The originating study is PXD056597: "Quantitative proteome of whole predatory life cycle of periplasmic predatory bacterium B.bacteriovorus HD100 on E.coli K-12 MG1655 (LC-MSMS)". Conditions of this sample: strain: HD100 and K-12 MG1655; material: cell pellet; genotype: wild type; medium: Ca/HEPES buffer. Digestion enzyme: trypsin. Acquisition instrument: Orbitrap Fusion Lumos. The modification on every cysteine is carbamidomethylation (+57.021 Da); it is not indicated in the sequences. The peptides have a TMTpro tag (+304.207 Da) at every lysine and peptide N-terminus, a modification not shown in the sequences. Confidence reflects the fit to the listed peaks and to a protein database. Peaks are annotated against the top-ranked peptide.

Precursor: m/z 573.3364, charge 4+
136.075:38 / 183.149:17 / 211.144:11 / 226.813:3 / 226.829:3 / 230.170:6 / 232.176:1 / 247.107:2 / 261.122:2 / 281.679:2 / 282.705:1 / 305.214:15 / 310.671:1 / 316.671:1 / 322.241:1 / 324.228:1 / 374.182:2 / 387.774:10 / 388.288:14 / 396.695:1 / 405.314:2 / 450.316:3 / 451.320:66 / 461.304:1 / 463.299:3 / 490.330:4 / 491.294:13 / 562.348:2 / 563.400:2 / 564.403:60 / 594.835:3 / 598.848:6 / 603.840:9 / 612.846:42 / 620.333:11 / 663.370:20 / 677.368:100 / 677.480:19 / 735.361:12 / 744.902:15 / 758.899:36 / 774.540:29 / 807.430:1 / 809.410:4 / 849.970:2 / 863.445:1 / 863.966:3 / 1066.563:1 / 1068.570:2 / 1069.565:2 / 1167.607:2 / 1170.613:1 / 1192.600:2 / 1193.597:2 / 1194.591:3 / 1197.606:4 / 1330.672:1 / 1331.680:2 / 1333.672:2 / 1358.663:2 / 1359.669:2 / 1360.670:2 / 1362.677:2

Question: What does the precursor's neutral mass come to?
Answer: A neutral mass of 2289.316 Da follows from (m/z − 1.00728) × 4.

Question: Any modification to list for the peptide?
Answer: No modifications to list.

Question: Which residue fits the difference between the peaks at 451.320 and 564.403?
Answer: Difference 113.083, in line with leucine or isoleucine (L/I) (residue mass 113.084).

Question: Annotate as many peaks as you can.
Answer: 451.320 (y1 +K); 564.403 (y2 +I); 282.705 (y2²⁺); 774.540 (y4 +PL); 387.774 (y4²⁺); 491.294 (b1 +W); 620.333 (b2 +E); 735.361 (b3 +D); 612.846 (b5²⁺ +GK); 677.368 (b6²⁺ +E); 758.899 (b7²⁺ +Y); 807.430 (b8²⁺ +P); 863.966 (b9²⁺ +L); 603.840 (b5-H2O²⁺); 463.299 (a1); 183.149 (internal-PL-CO); 211.144 (internal-PL); 261.122 (internal-YP); 324.228 (internal-PLI); 490.330 (internal-GK); 562.348 (internal-KE); 136.075 (imm(Y)); 305.214 (intact tag)

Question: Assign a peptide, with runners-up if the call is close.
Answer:
* WEDGKEYPLIK (0.99)